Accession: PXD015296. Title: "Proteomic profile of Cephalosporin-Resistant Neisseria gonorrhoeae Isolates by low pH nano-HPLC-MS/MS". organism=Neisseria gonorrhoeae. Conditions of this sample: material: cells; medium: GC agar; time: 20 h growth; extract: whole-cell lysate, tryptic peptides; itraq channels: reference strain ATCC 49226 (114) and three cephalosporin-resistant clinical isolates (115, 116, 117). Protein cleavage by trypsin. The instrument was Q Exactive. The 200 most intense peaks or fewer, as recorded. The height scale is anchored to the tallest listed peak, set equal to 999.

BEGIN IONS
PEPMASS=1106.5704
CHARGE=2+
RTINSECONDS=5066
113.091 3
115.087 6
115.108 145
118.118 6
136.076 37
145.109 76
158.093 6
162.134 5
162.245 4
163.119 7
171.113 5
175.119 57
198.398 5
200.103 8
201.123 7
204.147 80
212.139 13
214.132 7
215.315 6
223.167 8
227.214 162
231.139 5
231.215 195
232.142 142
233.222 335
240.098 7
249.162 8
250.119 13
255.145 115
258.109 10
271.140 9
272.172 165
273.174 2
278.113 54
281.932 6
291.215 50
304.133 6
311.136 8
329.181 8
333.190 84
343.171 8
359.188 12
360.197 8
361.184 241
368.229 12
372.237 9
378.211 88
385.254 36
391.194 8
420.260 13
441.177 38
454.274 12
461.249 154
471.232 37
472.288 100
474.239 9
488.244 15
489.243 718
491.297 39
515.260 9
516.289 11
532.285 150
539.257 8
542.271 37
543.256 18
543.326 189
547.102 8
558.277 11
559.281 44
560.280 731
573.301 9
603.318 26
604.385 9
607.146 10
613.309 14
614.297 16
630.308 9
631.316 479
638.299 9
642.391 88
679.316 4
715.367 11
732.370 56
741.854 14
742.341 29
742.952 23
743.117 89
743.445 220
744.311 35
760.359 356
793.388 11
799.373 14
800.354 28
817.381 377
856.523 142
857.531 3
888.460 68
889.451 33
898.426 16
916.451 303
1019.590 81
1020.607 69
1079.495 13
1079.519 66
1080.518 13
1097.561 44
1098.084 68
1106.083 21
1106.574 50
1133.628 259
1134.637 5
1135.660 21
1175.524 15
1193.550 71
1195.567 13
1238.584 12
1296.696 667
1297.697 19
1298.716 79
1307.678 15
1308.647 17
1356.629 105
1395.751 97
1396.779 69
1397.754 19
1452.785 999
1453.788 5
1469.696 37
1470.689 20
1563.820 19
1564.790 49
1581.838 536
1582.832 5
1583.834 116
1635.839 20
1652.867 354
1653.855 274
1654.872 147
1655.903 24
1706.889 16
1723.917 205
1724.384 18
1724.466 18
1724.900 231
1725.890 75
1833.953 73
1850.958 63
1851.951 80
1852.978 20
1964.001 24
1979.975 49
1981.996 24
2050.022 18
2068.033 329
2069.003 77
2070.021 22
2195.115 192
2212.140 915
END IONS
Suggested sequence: (itraq4)-SEQAAEGVYNYITVASLPR (confidence 0.99)
Modified residues: an iTRAQ 4-plex tag on the N-terminus
Molecular formula: C95[13C]3H154N25[15N]O32
Theoretical neutral mass: 2211.1293 Da
Explained intensity: 75%
From protein: BON domain-containing protein (E8M63_05645, A0A1D3FAS8)
Organism: Neisseria gonorrhoeae
Stretches of unproven order: none
Peak identities: 1452.785 y13 | 2212.140 prec | 560.280 b4 | 489.243 b3 | 1296.696 y11 | 1581.838 y14 | 631.316 b5 | 817.381 b7 | 760.359 b6 | 1652.867 y15 | 916.451 b8 | 1133.628 y10 | 361.184 b2 | 743.445 y7 | 1723.917 y16 | 543.326 y5 | 272.172 y2 | 461.249 a3 | 532.285 a4 | 115.108 reporter | 232.142 b1 | 856.523 y8 | 255.145 y2-NH3 | 1356.629 b11 | 472.288 y4 | 1395.751 y12 | 642.391 y6 | 333.190 a2 | 1019.590 y9 | 1851.951 y17 | 204.147 a1 | 145.109 whole tag | 1833.953 y17-H2O | 1193.550 b10 | 888.460 a8 | 1079.519 b9 | 175.119 y1 | 732.370 a6 | 278.113 internal-YN | 1106.574 prec++ | 1564.790 y14-NH3 | 1097.561 prec-H2O++ | 441.177 internal-YNY | 136.076 imm. Y | 471.232 b3-H2O | 1469.696 b12 | 542.271 b4-H2O | 385.254 y3 | 742.341 b6-H2O | 800.354 b7-NH3 | 603.318 a5 | 1470.689 b12 isotope | 1635.839 y15-NH3 | 1297.697 y11 isotope | 1563.820 y14-H2O | 543.256 b4-NH3 | 614.297 b5-NH3 | 1706.889 y16-NH3 | 799.373 b7-H2O | 613.309 b5-H2O | 1080.518 b9 isotope | 250.119 internal-YN-CO | 368.229 y3-NH3 | 454.274 y4-H2O | 258.109 internal-EQ | 271.140 internal-QAA | 200.103 internal-QA | 343.171 b2-H2O | 201.123 internal-TV | 240.098 internal-EQ-H2O | 158.093 y1-NH3 | 171.113 internal-VA | 1453.788 y13 isotope | 1134.637 y10 isotope | 1582.832 y14 isotope | 857.531 y8 isotope | 273.174 y2 isotope